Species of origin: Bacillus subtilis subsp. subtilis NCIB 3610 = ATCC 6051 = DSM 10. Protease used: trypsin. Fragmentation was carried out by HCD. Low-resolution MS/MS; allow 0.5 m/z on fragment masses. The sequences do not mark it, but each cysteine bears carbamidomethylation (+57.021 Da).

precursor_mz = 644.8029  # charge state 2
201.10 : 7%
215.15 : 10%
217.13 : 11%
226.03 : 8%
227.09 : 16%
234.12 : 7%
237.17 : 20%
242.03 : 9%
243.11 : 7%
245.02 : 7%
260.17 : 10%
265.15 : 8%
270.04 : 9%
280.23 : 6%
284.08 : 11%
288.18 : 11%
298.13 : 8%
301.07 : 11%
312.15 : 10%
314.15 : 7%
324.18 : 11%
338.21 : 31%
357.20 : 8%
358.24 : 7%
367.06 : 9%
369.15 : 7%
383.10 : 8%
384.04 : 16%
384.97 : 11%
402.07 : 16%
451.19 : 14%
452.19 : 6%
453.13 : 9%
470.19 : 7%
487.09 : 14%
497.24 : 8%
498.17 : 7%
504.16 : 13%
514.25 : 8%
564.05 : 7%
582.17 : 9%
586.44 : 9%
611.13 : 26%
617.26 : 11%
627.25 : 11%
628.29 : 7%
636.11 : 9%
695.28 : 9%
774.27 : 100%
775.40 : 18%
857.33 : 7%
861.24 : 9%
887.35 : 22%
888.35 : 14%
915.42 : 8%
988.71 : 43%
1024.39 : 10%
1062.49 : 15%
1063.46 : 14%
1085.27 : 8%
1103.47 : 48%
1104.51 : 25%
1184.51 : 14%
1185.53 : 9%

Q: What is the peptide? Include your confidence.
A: NADTIYCYLR
P(correct): 99%

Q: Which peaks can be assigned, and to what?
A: 270.04 = y2-18, 284.08 = b3-17, 288.18 = y2, 301.07 = b3, 384.04 = b4-18, 402.07 = b4, 451.19 = y3, 497.24 = b5-18, 611.13 = y4, 774.27 = y5, 775.40 = y5 iso1, 887.35 = y6, 888.35 = y6 iso1, 1103.47 = y8, 1104.51 = y8 iso1

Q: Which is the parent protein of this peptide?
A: Uncharacterized membrane protein YobI (yobI, O34784), residues 500 to 509.